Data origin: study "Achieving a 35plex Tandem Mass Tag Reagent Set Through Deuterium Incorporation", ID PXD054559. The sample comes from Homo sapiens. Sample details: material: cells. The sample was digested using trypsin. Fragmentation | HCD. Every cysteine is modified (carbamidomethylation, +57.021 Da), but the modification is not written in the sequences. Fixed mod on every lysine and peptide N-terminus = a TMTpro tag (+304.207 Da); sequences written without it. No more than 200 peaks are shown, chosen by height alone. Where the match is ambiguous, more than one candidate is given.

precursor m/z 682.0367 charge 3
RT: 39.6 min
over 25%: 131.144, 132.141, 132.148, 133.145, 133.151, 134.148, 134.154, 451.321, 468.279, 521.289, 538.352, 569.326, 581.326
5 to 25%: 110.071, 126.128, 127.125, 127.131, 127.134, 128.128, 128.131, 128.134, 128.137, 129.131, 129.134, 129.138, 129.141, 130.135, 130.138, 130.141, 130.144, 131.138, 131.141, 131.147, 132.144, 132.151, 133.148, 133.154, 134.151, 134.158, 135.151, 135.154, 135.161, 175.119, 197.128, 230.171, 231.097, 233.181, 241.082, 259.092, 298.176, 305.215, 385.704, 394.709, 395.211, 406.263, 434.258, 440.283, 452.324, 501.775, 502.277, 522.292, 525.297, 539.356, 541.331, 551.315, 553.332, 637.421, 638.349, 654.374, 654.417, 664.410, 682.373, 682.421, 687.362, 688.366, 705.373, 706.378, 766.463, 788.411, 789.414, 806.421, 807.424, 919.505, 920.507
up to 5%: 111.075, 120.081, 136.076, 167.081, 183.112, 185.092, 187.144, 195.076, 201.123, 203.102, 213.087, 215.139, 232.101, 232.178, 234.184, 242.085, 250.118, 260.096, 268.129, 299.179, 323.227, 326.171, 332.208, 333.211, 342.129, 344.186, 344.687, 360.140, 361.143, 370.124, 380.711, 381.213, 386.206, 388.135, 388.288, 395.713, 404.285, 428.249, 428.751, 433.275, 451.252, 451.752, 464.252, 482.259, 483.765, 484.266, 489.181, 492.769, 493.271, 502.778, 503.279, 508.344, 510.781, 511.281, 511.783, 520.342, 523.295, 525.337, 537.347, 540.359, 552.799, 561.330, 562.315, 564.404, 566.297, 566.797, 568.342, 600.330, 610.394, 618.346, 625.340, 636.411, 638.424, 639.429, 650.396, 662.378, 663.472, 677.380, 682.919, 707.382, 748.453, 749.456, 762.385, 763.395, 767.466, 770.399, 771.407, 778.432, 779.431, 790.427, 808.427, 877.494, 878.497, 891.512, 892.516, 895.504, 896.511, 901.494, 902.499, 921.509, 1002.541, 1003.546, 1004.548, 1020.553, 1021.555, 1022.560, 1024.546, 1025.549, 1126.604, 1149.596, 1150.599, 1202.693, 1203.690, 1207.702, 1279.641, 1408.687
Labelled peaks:
451.321	y1 +K
538.352	y2 +S
637.421	y3 +V
766.463	y4 +E
895.504	y5 +E
1024.546	y6 +E
406.263	b1 +T
521.289	b2 +D
618.346	b3 +P
705.373	b4 +S
806.421	b5 +T
919.505	b6 +L
1020.553	b7 +T
1149.596	b8 +E
520.342	y2-H2O
748.453	y4-H2O
877.494	y5-H2O
600.330	b3-H2O
687.362	b4-H2O
788.411	b5-H2O
901.494	b6-H2O
1002.541	b7-H2O
677.380	a4
778.432	a5
891.512	a6
342.129	internal TEE-H2O
360.140	internal TEE
370.124	internal EEE-H2O
388.135	internal EEE
489.181	internal TEEE
305.215	whole tag
126.128	reporter ion
127.125	reporter ion
127.131	reporter ion
127.134	reporter ion
128.128	reporter ion
128.131	reporter ion
128.134	reporter ion
128.137	reporter ion
129.131	reporter ion
129.134	reporter ion
129.138	reporter ion
129.141	reporter ion
130.135	reporter ion
130.138	reporter ion
130.141	reporter ion
130.144	reporter ion
131.138	reporter ion
131.141	reporter ion
131.144	reporter ion
131.147	reporter ion
132.141	reporter ion
132.144	reporter ion
132.148	reporter ion
132.151	reporter ion
133.145	reporter ion
133.148	reporter ion
133.151	reporter ion
133.154	reporter ion
134.148	reporter ion
134.151	reporter ion
134.154	reporter ion
134.158	reporter ion
135.151	reporter ion
135.154	reporter ion
135.161	reporter ion
361.143	internal TEE iso1
452.324	y1 iso1
522.292	b2 iso1
523.295	b2 iso2
539.356	y2 iso1
540.359	y2 iso2
638.424	y3 iso1
639.429	y3 iso2
688.366	b4-H2O iso1
706.378	b4 iso1
707.382	b4 iso2
749.456	y4-H2O iso1
767.466	y4 iso1
779.431	a5 iso1
789.414	b5-H2O iso1
807.424	b5 iso1
808.427	b5 iso2
878.497	y5-H2O iso1
892.516	a6 iso1
896.511	y5 iso1
902.499	b6-H2O iso1
920.507	b6 iso1
921.509	b6 iso2
1003.546	b7-H2O iso1
1004.548	b7-H2O iso2
1021.555	b7 iso1
1022.560	b7 iso2
Putative peptide: TDPSTLTEEEVSK, confident
PTMs: only the fixed ones | Calculated monoisotopic mass: 2043.0869 Da | Share of listed intensity explained: 62% | Backbone bonds with an ion: 12 of 12 | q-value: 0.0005 | Source protein: Monofunctional C1-tetrahydrofolate synthase, mitochondrial (MTHFD1L, Q6UB35) | Organism: Homo sapiens | Neutral mass: 2043.088 Da